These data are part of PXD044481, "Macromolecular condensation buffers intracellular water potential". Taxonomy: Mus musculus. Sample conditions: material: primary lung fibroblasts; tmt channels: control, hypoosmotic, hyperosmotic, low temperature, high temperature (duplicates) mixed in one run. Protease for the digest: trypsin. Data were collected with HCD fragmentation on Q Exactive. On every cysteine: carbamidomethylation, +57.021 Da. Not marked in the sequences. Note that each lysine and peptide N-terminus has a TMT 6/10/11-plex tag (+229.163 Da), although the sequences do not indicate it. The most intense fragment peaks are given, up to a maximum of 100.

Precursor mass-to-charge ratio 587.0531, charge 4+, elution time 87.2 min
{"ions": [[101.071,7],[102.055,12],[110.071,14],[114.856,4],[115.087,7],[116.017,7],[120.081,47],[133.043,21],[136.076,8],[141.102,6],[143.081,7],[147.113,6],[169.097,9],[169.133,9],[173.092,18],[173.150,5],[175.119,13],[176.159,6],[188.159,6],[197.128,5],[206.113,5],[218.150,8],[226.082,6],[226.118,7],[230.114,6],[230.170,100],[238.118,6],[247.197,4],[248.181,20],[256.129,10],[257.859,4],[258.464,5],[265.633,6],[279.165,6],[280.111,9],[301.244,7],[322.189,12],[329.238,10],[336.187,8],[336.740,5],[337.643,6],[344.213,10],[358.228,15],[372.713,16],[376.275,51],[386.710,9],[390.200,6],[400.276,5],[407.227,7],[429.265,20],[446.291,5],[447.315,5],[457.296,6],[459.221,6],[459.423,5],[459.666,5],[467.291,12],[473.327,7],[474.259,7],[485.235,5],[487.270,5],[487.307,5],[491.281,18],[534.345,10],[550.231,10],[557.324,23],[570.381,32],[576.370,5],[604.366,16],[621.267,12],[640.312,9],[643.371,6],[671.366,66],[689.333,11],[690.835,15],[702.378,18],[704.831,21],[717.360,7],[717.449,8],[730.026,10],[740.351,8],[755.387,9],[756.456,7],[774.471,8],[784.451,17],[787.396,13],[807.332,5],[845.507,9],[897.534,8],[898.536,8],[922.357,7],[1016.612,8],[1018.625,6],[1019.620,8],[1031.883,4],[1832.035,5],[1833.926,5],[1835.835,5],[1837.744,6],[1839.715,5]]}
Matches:
- QEREPVGTCFLQDGTK and a sodium ion in place of a proton (+21.982 Da), position not fixed by the fragments	90%
Protein: Integrin alpha-V (Itgav, P43406); Position in protein: 150-165; Neutral mass: 2344.183 Da
Annotation: {"y1": 376.275, "y3": 534.345, "y10^2": 689.333, "y12^2": 787.396, "b1": 358.228, "b2": 487.270, "b3": 643.371, "b3^2": 322.189, "b4^2": 386.710, "b10^2": 717.360, "b4-NH3": 755.387, "immonium Q": 101.071, "immonium E": 102.055, "immonium F": 120.081, "immonium C(cam)": 133.043, "whole tag": 230.170}